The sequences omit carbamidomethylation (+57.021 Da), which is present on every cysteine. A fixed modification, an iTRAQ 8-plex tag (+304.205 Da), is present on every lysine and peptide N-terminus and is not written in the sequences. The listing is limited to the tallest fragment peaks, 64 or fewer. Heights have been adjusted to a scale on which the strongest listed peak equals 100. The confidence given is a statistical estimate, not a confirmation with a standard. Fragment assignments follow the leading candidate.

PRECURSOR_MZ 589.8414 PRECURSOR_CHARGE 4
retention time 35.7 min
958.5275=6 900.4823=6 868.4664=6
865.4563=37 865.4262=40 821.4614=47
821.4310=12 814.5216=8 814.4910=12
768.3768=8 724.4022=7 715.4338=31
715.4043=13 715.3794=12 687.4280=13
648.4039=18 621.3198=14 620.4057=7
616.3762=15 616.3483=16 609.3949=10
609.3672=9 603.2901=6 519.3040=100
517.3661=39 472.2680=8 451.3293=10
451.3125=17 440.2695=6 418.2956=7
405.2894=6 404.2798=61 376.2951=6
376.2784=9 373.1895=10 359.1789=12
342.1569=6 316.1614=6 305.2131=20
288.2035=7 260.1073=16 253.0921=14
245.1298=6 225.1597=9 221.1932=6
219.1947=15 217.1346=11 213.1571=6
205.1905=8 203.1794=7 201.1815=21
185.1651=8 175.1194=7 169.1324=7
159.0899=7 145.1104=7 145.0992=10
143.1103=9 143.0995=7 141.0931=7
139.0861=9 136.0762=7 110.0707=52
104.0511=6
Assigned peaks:
imm(M) 104.0511
imm(H) 110.0707
whole tag 305.2131
internal-IMQ 373.1895
b1 404.2798
y1 451.3125
b2 519.3040
y3 609.3949
a4 687.4280
y10++ 715.4043
b4 715.4338
y4 724.4022
b5 814.4910
y5 821.4614
y6 958.5275
Ranking: {"VDPVVIMQVIHPDGTK": "high, 99%"}
Chemical formula: C92[13C]14H178N26[15N]2O29S; Theoretical neutral mass: 2355.3446 Da; Mass error: -3.4 ppm; Cleavages seen: 10 of 15; Taxon: Felis catus; Observed mass: 2355.336 Da

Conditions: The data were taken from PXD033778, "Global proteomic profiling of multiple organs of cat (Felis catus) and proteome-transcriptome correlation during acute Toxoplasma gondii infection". Species: Felis catus. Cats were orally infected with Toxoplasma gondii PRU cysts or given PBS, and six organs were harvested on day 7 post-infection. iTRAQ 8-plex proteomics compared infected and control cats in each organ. Sample details: time: 7 days post-infection. Digestion protease: trypsin. The measurements were made on TripleTOF 5600.